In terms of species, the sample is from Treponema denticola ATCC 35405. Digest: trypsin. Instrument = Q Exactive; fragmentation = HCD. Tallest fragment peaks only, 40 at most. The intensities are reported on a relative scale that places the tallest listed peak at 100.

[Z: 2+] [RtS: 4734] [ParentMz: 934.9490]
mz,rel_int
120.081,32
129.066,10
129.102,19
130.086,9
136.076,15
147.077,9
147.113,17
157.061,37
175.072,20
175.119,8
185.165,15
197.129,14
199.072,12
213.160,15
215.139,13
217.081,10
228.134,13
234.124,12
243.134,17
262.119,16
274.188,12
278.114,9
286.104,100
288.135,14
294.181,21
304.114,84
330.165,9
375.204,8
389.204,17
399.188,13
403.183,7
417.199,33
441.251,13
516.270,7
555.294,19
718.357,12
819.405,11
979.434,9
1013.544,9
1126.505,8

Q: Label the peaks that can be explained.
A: y1 (147.113); y2 (294.181); y3 (441.251); y4 (555.294); y5 (718.357); y6 (819.405); y7 (979.434); y8 (1126.505); b2 (175.072); b3 (304.114); b4 (417.199); b5 (516.270); y1-H2O (129.102); y1-NH3 (130.086); b2-H2O (157.061); b3-H2O (286.104); b4-H2O (399.188); a2 (147.077); a4 (389.204); internal IV-CO (185.165); internal SE-H2O (199.072); internal IV (213.160); internal EI-CO (215.139); internal SE (217.081); internal LN (228.134); internal NF-CO (234.124); internal EI (243.134); internal NF (262.119); internal YN (278.114); internal SEI (330.165); internal LNF (375.204); immonium F (120.081); immonium Y (136.076)

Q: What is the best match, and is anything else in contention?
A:
1. SSEIVLNFC[Carbamidomethyl]TYNFFK (confidence 99%)